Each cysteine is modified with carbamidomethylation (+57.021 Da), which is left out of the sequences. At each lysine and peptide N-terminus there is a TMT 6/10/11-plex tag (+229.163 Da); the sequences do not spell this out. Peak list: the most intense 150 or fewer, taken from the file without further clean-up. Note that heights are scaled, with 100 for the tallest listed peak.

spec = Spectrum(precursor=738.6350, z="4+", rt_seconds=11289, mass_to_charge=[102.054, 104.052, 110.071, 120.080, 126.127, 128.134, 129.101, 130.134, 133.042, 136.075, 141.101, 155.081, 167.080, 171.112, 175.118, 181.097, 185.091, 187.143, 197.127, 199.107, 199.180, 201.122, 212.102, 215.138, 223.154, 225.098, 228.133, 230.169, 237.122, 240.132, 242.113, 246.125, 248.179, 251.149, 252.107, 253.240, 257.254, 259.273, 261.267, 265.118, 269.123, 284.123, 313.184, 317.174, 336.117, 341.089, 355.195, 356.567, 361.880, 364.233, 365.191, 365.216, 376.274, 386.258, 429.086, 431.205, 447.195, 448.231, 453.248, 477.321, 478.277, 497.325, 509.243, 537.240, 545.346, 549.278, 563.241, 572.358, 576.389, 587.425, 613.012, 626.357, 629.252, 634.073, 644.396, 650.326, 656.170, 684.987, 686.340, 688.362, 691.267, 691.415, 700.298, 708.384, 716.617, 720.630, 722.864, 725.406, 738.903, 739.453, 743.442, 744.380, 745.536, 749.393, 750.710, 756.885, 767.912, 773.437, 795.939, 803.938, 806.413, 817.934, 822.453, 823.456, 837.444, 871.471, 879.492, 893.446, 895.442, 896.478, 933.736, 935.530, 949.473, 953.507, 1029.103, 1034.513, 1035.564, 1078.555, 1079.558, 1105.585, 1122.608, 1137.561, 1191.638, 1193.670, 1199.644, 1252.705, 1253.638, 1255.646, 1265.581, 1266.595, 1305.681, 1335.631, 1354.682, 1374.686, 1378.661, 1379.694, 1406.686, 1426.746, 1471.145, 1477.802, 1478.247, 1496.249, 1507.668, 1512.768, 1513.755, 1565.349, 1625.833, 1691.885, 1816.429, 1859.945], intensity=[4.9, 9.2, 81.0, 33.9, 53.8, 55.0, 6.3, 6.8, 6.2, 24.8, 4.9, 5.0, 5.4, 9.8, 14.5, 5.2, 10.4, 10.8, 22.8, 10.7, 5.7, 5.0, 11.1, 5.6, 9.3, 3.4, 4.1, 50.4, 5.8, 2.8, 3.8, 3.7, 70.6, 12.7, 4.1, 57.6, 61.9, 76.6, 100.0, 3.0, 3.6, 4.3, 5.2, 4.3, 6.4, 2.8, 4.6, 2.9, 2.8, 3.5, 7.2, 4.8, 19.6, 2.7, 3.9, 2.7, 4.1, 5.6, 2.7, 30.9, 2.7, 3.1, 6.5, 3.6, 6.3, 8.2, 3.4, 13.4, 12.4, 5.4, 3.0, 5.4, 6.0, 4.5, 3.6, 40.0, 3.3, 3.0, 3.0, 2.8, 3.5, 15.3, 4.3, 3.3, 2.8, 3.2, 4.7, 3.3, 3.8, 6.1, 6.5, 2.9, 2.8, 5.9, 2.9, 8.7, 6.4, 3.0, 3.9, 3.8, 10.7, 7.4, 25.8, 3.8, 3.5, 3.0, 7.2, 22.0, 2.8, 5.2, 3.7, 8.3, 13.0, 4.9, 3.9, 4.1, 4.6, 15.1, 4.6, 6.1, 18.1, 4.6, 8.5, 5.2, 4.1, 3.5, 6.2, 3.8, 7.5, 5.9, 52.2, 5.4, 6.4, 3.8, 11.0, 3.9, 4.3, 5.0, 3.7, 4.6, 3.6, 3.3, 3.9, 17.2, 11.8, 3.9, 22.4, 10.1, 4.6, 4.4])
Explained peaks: 175.118 -> y_1 +R | 448.231 -> y_3 +CL | 549.278 -> y_4 +T | 650.326 -> y_5 +T | 749.393 -> y_6 +V | 806.413 -> y_7 +G | 893.446 -> y_8 +S | 545.346 -> b_3 +LTT | 743.442 -> b_5 +PT | 1078.555 -> b_8 +YGD | 1191.638 -> b_9 +L | 1305.681 -> b_10 +N | 431.205 -> y_3-NH3 | 1265.581 -> y_12-H2O | 1378.661 -> y_13-H2O | 336.117 -> int(YGD) | 364.233 -> int(HLI) | 365.191 -> int(LNH) | 478.277 -> int(LNHL) | 104.052 -> Imm-M | 110.071 -> Imm-H | 133.042 -> Imm-C(cam) | 136.075 -> Imm-Y | 230.169 -> cleaved tag | 126.127 -> reporter | 128.134 -> reporter | 130.134 -> reporter | 1079.558 -> b_8 iso1 | 1266.595 -> y_12-H2O iso1
Candidates:
1. LTTPTYGDLNHLISATMSGVTTCLR: 0.99
Modifications: only the fixed ones
Elemental formula: C124[13C]4H212N33[15N]O41S2
Calculated monoisotopic mass: 2950.5095 Da
Share of listed intensity explained: 32%
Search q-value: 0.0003
From protein: Tubulin beta chain (MGAL_10B069054, A0A8B6BWE2)
Residues: 217-241
Residues whose order the peaks leave open: L1-T3, P4-T5, Y6-D8, H11-M17, C23-L24

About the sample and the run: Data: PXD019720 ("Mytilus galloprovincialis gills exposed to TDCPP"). The analysed material came from Mytilus galloprovincialis. Experimental condition: run type: fraction series; material: gills; mixed conditions: control, solvent control (acetone) and TDCPP 10 µg/L at 7 and 28 days; extract: high pH reversed-phase peptide fraction; fraction: fraction 8. Proteins were cut into peptides with trypsin. MS/MS acquired on LTQ Orbitrap Elite.